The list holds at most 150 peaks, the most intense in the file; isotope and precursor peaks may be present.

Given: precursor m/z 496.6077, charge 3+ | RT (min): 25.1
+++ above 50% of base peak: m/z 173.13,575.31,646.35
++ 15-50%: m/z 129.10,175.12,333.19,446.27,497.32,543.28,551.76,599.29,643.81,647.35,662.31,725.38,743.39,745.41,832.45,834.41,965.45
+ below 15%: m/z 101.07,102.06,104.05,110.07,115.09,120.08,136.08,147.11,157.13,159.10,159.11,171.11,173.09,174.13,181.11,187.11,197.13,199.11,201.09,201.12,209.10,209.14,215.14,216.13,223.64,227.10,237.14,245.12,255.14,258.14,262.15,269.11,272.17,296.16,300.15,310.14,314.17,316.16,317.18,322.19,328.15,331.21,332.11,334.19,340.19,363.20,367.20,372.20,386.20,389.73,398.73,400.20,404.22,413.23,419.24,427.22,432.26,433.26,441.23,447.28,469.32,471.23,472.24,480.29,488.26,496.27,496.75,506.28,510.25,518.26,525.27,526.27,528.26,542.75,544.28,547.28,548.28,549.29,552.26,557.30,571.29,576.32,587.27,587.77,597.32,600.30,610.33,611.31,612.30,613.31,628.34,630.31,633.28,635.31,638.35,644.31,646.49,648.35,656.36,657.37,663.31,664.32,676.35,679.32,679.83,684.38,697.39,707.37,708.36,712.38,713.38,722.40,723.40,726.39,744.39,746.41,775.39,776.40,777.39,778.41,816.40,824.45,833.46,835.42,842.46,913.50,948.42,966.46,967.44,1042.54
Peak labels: 102.06 is immonium E, 159.10 is b3 2+, 159.11 is internal SV-CO, 171.11 is internal VA, 173.09 is internal AE-CO, 175.12 is y1, 187.11 is internal SV, 199.11 is b2-NH3, 201.09 is internal AE, 216.13 is b2, 223.64 is y4 2+, 227.10 is internal PE, 245.12 is y2-NH3, 258.14 is internal SVA, 262.15 is y2, 300.15 is b3-NH3, 310.14 is internal TPE-H2O, 316.16 is y3-NH3, 317.18 is b3, 328.15 is internal TPE, 333.19 is y3, 334.19 is y3 iso1, 340.19 is internal PEI, 363.20 is b7-H2O 2+, 372.20 is b7 2+, 427.22 is internal PEIS, 441.23 is internal TPEI, 446.27 is y4, 447.28 is y4 iso1, 525.27 is b5-H2O, 526.27 is b5-H2O iso1, 543.28 is b5, 544.28 is b5 iso1, 557.30 is y5-H2O, 575.31 is y5, 576.32 is y5 iso1, 597.32 is internal PEISVA, 628.34 is y6-H2O, 638.35 is b6-H2O, 646.35 is y6, 647.35 is y6 iso1, 648.35 is y6 iso2, 656.36 is b6, 657.37 is b6 iso1, 725.38 is b7-H2O, 726.39 is b7-H2O iso1, 743.39 is b7, 744.39 is b7 iso1, 745.41 is y7, 824.45 is b8-H2O, 832.45 is y8, 833.46 is y8 iso1, 842.46 is b8, 913.50 is b9, 1042.54 is b10
Rank 1: SKTPEISVAELASR (firm)
Mods: none
Theoretical neutral mass: 1486.7991 Da
Cleavages seen: 11 of 13
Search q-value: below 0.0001
Measured neutral mass: 1486.801 Da
Order not shown by the fragments: S1-K2, P4-E5
Probably mixed in: SLIAHMGTQEFPR, 3+, precursor 496.25. Ions: 201.12 is b2, 272.17 is y2, 419.24 is y3, 548.28 is y4, 676.35 is y5, 777.39 is y6, 834.41 is y7, 965.45 is y8

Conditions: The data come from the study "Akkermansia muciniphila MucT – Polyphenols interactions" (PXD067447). Derived from Akkermansia muciniphila ATCC BAA-835. The digest was prepared with trypsin. The mass spectrometer used was Orbitrap Exploris 480, with HCD as the fragmentation method.